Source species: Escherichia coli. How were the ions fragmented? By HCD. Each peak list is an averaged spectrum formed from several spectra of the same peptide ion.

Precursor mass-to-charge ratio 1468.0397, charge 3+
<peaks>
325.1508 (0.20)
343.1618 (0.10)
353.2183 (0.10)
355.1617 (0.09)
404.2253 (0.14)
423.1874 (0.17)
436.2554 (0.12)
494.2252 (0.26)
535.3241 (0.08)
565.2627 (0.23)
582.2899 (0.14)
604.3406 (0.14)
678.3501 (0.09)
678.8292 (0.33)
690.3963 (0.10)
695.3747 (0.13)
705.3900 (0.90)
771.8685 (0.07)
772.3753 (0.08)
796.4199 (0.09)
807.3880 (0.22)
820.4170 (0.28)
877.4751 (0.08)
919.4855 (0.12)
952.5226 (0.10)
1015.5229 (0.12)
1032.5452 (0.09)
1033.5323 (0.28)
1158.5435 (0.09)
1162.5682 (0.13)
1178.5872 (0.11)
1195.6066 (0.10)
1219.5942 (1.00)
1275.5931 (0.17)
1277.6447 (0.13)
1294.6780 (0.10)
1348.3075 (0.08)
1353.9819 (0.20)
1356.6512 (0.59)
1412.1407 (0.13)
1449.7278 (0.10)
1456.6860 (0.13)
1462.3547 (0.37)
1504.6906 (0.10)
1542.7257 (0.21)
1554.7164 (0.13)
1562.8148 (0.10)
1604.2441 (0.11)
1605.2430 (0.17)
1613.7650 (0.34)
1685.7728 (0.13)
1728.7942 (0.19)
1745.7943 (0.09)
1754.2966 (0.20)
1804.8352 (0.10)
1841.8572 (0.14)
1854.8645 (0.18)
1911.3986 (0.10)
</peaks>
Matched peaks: y3 +TQR at 404.2253 | y5 +SL at 604.3406 | y6 +T at 705.3900 | y7 +D at 820.4170 | y8 +V at 919.4855 | y9 +N at 1033.5323 | y10 +E at 1162.5682 | y11 +G at 1219.5942 | y12 +H at 1356.6512 | y12++ at 678.8292 | y13 +W at 1542.7257 | y13++ at 771.8685 | y14 +A at 1613.7650 | y14++ at 807.3880 | y15 +D at 1728.7942 | y16 +L at 1841.8572 | y20++ at 1158.5435 | y22++ +SF at 1275.5931 | y25++ +GTD at 1412.1407 | y28++ +TAL at 1554.7164 | y29++ +V at 1604.2441 | y30++ +Y at 1685.7728 | y31++ +H at 1754.2966 | y37+++ at 1353.9819 | b3 +QVD at 343.1618 | b6 +PAA at 582.2899 | b7 +L at 695.3747 | b8 +T at 796.4199 | b10 +VH at 1032.5452 | b11 +Y at 1195.6066 | b12 +V at 1294.6780 | y31-NH3++ at 1745.7943 | b3-H2O at 325.1508 | b4-NH3 at 423.1874 | b5-NH3 at 494.2252 | b6-NH3 at 565.2627 | b7-NH3 at 678.3501 | b9-H2O at 877.4751 | b10-NH3 at 1015.5229 | b11-NH3 at 1178.5872 | b12-NH3 at 1277.6447 | b14-NH3 at 1449.7278 | b15-NH3 at 1562.8148 | prec-NH3+++ at 1462.3547 | int(PAAL) at 353.2183 | int(DPAA) at 355.1617 | y13++ isotope at 772.3753
Top hit: QVDPAALTVHYVTALGTDSFSQQMLDAWHGENVDTSLTQR
Assignment confidence: almost certain, 99%
Alternative assignments: none
PTMs: none | Chemical formula: C191H293N53O65S | Theoretical neutral mass: 4401.0972 Da | Matched intensity: 88% | Backbone bonds with an ion: 24 of 39 | Protein match: 2-dehydro-3-deoxygluconokinase (kdgK, P37647) | Residues: 40-79 | Order not shown by the fragments: Q1-D3, P4-A6, T13-L15, G16-D18, S19-F20, S21-M24, S36-L37, T38-R40